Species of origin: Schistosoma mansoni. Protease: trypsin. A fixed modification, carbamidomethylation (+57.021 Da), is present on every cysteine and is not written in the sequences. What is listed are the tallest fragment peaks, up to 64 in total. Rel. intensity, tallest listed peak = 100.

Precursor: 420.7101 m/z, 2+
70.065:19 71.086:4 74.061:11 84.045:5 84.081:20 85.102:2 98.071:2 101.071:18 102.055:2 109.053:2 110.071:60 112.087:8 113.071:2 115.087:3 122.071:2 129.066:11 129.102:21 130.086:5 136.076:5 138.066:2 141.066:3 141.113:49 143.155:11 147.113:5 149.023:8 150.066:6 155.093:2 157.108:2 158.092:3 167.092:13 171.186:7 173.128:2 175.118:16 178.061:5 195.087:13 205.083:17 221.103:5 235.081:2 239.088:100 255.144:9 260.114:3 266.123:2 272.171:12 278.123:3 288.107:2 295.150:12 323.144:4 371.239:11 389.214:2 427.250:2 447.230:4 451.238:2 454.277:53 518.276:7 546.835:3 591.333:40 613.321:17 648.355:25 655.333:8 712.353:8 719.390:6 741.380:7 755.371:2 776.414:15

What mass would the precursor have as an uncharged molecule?
Neutral mass: 839.406 Da; formula: (m/z − 1.00728) × 2.

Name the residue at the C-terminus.
The residue is arginine (R).

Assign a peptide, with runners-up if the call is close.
{"GAGHM(ox)VPR": "confident, 99%"}

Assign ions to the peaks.
P immonium = 70.065; a2 = 101.071; H immonium = 110.071; R-17 immonium = 112.087; b2 = 129.066; y1-18 = 157.108; a3 = 158.092; y1 = 175.118; y2-17 = 255.144; int(AGH) = 266.123; y2 = 272.171; a4 = 295.150; b4 = 323.144; y3 = 371.239; y4-64 = 454.277; y4 = 518.276; y5-64 = 591.333; y6-64 = 648.355; y5 = 655.333; y6 = 712.353; y7-64 = 719.390

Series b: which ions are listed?
b2 and b4.